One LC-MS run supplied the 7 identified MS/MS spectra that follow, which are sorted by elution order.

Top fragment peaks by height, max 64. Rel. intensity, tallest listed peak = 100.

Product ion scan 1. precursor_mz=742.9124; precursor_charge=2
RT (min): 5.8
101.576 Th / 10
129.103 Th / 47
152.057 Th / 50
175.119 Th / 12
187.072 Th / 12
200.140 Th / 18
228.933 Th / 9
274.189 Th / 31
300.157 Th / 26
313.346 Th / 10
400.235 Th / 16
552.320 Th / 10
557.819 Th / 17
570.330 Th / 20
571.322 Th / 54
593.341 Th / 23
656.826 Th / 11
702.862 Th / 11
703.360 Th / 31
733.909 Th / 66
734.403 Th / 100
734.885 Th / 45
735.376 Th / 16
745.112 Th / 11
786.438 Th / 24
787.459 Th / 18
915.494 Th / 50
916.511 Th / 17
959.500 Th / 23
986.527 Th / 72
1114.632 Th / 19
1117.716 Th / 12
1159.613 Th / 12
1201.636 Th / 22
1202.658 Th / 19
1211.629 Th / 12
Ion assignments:
mz,ion
175.119,y1
274.189,y2
571.322,y5
786.438,y7
915.494,y8
986.527,y9
1114.632,y10
557.819,y10²⁺
593.341,y11²⁺
187.072,b2
300.157,b3
570.330,b6
1211.629,b12
552.320,b6-H2O
733.909,precursor-H2O²⁺
734.403,precursor-NH3²⁺
200.140,int(AK)
Candidates:
- EGIAKAESKPAEVR (99%)

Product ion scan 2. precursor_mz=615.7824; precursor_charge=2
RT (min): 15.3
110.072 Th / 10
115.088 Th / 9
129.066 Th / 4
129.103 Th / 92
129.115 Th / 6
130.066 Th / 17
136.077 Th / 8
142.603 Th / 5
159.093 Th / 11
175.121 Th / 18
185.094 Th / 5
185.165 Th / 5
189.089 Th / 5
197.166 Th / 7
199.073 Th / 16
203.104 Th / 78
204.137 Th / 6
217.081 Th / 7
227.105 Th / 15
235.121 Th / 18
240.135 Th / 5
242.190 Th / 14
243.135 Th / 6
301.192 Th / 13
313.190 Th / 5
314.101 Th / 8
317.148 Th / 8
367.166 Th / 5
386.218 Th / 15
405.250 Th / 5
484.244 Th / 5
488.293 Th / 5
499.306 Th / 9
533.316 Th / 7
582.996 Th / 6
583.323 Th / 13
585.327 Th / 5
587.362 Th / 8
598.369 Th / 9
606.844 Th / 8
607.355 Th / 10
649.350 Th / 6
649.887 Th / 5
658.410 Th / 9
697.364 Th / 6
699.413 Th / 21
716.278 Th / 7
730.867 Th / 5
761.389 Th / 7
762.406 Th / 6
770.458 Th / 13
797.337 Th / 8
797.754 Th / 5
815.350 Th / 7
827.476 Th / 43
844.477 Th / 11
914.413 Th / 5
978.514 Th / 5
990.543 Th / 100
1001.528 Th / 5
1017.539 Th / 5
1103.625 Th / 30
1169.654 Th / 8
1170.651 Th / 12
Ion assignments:
mz,ion
203.104,y2
317.148,y3
217.081,b2
716.278,b7
815.350,b8
914.413,b9
185.094,y2-H2O
199.073,b2-H2O
314.101,b3-H2O
797.337,b8-H2O
189.089,a2
Candidates:
- DTDPEGTVVNPS (90%)
Looks chimeric with: KLYGATVIPNR, 2+, precursor 616.37. Ions: y1 175.121, b2 242.190, y3 386.218, b3 405.250, y4 499.306, y5 598.369, y7 770.458, y8 827.476, y9 990.543, y10 1103.625

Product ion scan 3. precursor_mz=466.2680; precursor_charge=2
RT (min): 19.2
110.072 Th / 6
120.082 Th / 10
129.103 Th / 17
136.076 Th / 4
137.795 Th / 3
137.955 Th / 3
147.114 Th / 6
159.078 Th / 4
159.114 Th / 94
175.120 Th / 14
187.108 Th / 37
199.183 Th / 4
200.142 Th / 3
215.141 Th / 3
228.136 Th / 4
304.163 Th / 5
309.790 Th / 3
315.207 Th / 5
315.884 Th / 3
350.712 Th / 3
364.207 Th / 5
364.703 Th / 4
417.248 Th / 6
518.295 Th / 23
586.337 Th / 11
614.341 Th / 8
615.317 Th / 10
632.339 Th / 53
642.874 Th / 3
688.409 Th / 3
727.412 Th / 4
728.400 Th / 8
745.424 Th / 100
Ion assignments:
mz,ion
175.120,y1
304.163,y2
417.248,y3
518.295,y4
632.339,y5
745.424,y6
187.108,b2
615.317,y5-NH3
727.412,y6-H2O
728.400,y6-NH3
364.207,y6-H2O²⁺
364.703,y6-NH3²⁺
159.114,a2
200.142,int(LN-CO)
215.141,int(TL)
228.136,int(LN)
Candidates:
- SVLNTLER (99%)

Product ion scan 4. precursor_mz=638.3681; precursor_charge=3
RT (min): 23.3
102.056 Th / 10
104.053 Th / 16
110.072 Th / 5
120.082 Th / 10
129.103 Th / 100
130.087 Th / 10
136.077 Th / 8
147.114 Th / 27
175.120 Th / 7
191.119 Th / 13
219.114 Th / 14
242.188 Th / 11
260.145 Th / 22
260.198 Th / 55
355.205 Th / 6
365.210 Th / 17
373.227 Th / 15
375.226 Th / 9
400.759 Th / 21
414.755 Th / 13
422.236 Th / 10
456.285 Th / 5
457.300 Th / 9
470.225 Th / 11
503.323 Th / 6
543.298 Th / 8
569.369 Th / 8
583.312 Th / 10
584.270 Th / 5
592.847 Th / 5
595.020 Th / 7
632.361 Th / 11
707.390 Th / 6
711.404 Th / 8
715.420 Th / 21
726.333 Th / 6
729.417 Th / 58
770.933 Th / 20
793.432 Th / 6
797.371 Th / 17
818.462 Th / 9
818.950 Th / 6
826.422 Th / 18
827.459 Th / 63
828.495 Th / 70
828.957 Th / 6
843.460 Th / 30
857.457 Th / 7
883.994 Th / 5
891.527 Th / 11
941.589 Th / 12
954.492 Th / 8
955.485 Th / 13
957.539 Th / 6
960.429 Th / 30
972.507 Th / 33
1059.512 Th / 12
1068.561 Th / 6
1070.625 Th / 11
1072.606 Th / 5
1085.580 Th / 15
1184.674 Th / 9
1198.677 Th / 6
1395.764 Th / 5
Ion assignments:
mz,ion
147.114,y1
260.198,y2
375.226,y3
503.323,y4
632.361,y5
729.417,y6
365.210,y6²⁺
843.460,y7
422.236,y7²⁺
972.507,y8
1085.580,y9
543.298,y9²⁺
1198.677,y10
770.933,y13²⁺
891.527,y15²⁺
260.145,b2
373.227,b3
715.420,b6
828.495,b7
414.755,b7²⁺
941.589,b8
1070.625,b9
1184.674,b10
592.847,b10²⁺
827.459,b14²⁺
883.994,b15²⁺
129.103,y1-H2O
130.087,y1-NH3
242.188,y2-H2O
711.404,y6-H2O
826.422,y7-NH3
954.492,y8-H2O
955.485,y8-NH3
1068.561,y9-NH3
1395.764,y12-NH3
818.462,y14-H2O²⁺
818.950,b14-NH3²⁺
456.285,int(IKDV)
470.225,int(PEKD)
583.312,int(PEKDL)
102.056,E immonium
104.053,M immonium
Candidates:
- MKIKDVIIENPEKDLK (99%)

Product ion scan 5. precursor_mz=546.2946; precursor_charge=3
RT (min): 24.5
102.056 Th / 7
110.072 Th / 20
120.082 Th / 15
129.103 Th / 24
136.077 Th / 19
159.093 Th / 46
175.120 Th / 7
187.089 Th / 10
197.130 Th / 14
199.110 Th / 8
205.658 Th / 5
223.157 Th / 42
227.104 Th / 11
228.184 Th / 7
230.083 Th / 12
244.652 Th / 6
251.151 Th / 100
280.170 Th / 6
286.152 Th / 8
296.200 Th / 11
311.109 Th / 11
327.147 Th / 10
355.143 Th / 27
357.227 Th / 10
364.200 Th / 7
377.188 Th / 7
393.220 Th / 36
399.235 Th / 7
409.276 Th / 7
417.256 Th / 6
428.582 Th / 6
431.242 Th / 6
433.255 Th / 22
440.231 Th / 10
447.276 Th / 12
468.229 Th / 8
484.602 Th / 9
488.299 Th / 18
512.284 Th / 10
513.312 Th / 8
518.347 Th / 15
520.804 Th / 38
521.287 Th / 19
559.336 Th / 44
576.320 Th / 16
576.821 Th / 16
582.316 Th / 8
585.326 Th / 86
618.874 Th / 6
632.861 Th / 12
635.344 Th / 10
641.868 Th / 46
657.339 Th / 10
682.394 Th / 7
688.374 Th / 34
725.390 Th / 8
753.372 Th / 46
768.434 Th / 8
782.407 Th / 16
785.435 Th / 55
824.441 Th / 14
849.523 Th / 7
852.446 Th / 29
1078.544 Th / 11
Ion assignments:
mz,ion
417.256,y3
488.299,y4
244.652,y4²⁺
559.336,y5
280.170,y5²⁺
688.374,y6
785.435,y7
393.220,y7²⁺
520.804,y9²⁺
585.326,y10²⁺
641.868,y11²⁺
355.143,b3
468.229,b4
753.372,b6
377.188,b6²⁺
852.446,b7
1078.544,b9
129.103,y1-H2O
512.284,y9-NH3²⁺
576.320,y10-H2O²⁺
576.821,y10-NH3²⁺
632.861,y11-H2O²⁺
327.147,a3
440.231,a4
824.441,a7
197.130,int(VP)
199.110,int(PE-CO)
227.104,int(PE)
286.152,int(ER)
399.235,int(LER)
102.056,E immonium
159.093,W immonium
Candidates:
- [-17.0265]-QGWLERVPEAANRK (99%)

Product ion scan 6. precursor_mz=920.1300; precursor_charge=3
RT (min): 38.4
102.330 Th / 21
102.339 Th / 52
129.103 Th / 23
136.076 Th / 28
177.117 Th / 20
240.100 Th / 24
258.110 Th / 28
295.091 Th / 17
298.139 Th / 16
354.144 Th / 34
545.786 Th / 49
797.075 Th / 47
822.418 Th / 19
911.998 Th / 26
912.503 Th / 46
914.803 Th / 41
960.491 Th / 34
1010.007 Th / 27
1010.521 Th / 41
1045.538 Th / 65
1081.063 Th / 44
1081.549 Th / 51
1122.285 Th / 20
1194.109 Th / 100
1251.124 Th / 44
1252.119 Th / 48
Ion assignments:
mz,ion
545.786,y9²⁺
822.418,y13²⁺
960.491,y15²⁺
1010.007,y16²⁺
1045.538,y17²⁺
1081.063,y18²⁺
1194.109,y20²⁺
1251.124,y21²⁺
258.110,b2
240.100,b2-H2O
354.144,b3-H2O
298.139,int(PEA)
136.076,Y immonium
Candidates:
- EQNPEAAVYIFYKDLRAPGEYER (90%)

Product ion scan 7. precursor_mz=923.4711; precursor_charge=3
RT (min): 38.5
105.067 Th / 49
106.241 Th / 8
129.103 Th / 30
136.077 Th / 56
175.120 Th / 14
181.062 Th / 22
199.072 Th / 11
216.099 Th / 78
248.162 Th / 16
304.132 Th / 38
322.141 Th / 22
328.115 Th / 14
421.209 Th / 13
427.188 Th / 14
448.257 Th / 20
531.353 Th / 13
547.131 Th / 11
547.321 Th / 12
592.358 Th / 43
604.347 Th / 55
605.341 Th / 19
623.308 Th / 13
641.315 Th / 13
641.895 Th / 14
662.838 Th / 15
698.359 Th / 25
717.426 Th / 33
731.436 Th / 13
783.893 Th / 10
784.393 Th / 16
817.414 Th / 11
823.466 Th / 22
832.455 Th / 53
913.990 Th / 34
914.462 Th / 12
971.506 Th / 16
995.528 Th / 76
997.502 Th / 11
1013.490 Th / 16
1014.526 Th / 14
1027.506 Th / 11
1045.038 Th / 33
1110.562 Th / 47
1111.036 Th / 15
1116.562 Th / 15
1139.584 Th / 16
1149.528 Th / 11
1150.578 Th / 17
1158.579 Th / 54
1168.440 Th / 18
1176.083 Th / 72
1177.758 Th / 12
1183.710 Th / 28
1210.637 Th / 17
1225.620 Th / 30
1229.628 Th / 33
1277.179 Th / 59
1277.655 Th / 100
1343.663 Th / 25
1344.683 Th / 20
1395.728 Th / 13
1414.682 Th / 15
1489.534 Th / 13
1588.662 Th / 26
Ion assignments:
mz,ion
175.120,y1
448.257,y4
547.321,y5
604.347,y6
717.426,y7
832.455,y8
995.528,y9
1158.579,y10
1229.628,y11
1343.663,y12
1414.682,y13
216.099,b2
199.072,b2-NH3
328.115,int(PDD)
641.315,int(PDDVTL)
136.077,Y immonium
Candidates:
- SQPDDVTLKEQLANAYYDLGVTATR (99%)
Looks chimeric with: GTYVMMFDHYEDVPKNIAEGIITK, 3+, precursor 924.46. Ions: y2 248.162, b3 322.141, b4 421.209, y5 531.353, y7 731.436, y11 1183.710

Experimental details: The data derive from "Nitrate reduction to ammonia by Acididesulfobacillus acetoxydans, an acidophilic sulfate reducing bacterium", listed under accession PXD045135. This sample is of Acididesulfobacillus acetoxydans origin. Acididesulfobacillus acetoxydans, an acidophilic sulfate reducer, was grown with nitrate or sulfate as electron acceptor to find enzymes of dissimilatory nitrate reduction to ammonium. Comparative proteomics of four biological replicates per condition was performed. Sample conditions: strain: DSM 29876; material: cells; medium: anoxic basal medium with glycerol and yeast extract; time: mid-exponential phase; treatment: sulfate as electron acceptor (20 mM sulfate). Proteolytic enzyme: trypsin. Fragmentation was carried out by HCD, with Orbitrap Exploris 480 as the instrument.